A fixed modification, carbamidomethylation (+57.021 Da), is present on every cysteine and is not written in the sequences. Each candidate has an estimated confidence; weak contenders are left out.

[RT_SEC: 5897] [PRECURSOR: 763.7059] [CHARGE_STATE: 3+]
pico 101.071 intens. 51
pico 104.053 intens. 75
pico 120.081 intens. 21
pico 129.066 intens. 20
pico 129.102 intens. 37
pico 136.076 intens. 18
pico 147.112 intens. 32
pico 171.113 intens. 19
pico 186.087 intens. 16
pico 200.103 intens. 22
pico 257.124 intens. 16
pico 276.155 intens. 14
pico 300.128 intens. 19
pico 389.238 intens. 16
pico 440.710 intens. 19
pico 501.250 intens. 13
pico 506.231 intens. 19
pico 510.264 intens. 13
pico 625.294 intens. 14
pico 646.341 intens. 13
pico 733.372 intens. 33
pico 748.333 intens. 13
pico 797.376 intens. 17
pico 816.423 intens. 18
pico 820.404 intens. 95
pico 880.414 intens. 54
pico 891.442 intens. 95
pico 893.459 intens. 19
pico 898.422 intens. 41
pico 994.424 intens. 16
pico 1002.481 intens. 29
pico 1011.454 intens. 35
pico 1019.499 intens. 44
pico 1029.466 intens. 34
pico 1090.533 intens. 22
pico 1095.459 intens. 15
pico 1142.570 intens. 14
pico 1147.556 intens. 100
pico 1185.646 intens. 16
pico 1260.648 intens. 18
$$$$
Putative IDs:
#1 QGNPLDTATMIGAQASSEQLEK (98%)
Mods: none; Error: +0.2 ppm; Explained intensity: 84%; Observed mass: 2288.096 Da
Ions assigned: 147.112 y1 +K, 276.155 y2 +E, 389.238 y3 +L, 646.341 y5 +EQ, 733.372 y6 +S, 820.404 y7 +S, 891.442 y8 +A, 1019.499 y9 +Q, 1090.533 y10 +A, 1147.556 y11 +G, 1260.648 y12 +I, 186.087 b2 +QG, 300.128 b3 +N, 510.264 b5 +PL, 625.294 b6 +D, 797.376 b8 +TA, 898.422 b9 +T, 1029.466 b10 +M, 129.102 y1-H2O, 1002.481 y9-NH3, 501.250 y9-H2O^2+, 880.414 b9-H2O, 1011.454 b10-H2O, 101.071 a1, 129.066 int(GA), 171.113 int(IG), 200.103 int(AQ), 257.124 int(GAQ), 104.053 Imm-M

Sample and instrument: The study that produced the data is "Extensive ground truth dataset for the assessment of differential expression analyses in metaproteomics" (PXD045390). Proteolysis: trypsin. The instrument was Orbitrap Exploris 480, and the fragmentation method was HCD.